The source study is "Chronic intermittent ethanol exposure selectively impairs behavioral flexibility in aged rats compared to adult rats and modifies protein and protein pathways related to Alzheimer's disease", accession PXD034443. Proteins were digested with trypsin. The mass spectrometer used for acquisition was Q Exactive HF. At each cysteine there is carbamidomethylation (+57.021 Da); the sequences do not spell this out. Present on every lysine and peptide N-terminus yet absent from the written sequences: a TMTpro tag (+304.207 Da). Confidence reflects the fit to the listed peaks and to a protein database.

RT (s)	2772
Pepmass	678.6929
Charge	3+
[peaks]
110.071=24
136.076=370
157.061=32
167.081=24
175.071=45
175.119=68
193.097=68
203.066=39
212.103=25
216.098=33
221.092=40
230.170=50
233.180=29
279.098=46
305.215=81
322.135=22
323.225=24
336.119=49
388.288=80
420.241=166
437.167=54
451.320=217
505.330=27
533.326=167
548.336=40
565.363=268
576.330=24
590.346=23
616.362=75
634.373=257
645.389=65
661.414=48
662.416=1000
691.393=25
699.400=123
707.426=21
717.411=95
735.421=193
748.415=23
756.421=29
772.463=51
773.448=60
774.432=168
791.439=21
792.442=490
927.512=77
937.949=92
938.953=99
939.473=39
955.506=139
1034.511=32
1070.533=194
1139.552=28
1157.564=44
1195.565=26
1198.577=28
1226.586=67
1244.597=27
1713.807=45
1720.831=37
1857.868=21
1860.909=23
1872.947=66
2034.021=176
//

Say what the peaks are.
451.320 (y1), 565.363 (y2), 662.416 (y3), 420.241 (b1), 533.326 (b2), 634.373 (b3), 735.421 (b4), 792.442 (b5), 955.506 (b6), 1070.533 (b7), 1157.564 (b8), 1244.597 (b9), 548.336 (y2-17), 645.389 (y3-17), 772.463 (y4-18), 773.448 (y4-17), 616.362 (b3-18), 717.411 (b4-18), 774.432 (b5-18), 1139.552 (b8-18), 1226.586 (b9-18), 505.330 (a2), 707.426 (a4), 927.512 (a6), 157.061 (internal SS-18), 175.071 (internal SS), 193.097 (internal GY-28), 203.066 (internal DS), 212.103 (internal PN), 216.098 (internal SQ), 221.092 (internal GY), 279.098 (internal YD), 336.119 (internal GYD), 437.167 (internal TGYD), 136.076 (imm Y), 305.215 (tag ion)

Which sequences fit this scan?
DITTGYDSSQPNK (confidence 0.99)